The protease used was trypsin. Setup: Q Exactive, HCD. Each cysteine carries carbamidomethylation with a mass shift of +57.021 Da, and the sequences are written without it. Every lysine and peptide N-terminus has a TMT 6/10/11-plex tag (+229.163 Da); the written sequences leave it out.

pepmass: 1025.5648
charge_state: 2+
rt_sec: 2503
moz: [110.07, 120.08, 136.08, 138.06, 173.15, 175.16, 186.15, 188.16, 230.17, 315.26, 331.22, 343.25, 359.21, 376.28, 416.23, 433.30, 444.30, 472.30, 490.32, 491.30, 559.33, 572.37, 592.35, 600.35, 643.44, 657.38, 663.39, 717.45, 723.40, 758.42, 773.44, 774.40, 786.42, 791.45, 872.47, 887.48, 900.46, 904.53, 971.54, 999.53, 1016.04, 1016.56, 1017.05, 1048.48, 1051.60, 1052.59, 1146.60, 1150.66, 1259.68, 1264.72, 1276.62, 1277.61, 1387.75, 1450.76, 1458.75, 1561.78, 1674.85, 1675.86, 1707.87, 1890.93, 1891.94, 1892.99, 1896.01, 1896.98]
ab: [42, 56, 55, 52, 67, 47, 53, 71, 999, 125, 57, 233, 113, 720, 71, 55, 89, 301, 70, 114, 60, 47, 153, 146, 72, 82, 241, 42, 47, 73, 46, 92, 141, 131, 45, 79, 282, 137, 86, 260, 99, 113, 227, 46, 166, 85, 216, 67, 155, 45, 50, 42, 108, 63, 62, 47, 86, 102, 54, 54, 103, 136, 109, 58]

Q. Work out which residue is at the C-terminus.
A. K, lysine.

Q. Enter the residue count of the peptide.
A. Length: 14 residues.

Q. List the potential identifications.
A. LEQGENVFLQATDK
ID confidence: 99%
Other possibilities: none

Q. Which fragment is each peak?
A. imm(F) (120.08) | intact tag (230.17) | a_1 (315.26) | b_1 (343.25) | y_1 (376.28) | a_2 (444.30) | b_2 (472.30) | y_2 (491.30) | a_3 (572.37) | y_3 (592.35) | b_3 (600.35) | b_4 (657.38) | y_4 (663.39) | a_5 (758.42) | y_5-H2O (773.44) | b_5 (786.42) | y_5 (791.45) | a_6 (872.47) | b_6 (900.46) | y_6 (904.53) | a_7 (971.54) | b_7 (999.53) | p-H2O²⁺ (1016.56) | p-NH3²⁺ (1017.05) | y_7 (1051.60) | b_8 (1146.60) | y_8 (1150.66) | b_9 (1259.68) | y_9 (1264.72) | b_10 (1387.75) | y_11 (1450.76) | b_11 (1458.75) | y_12-NH3 (1561.78) | b_13 (1674.85) | b_13 iso1 (1675.86) | y_13 (1707.87)

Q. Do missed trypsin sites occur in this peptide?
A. No.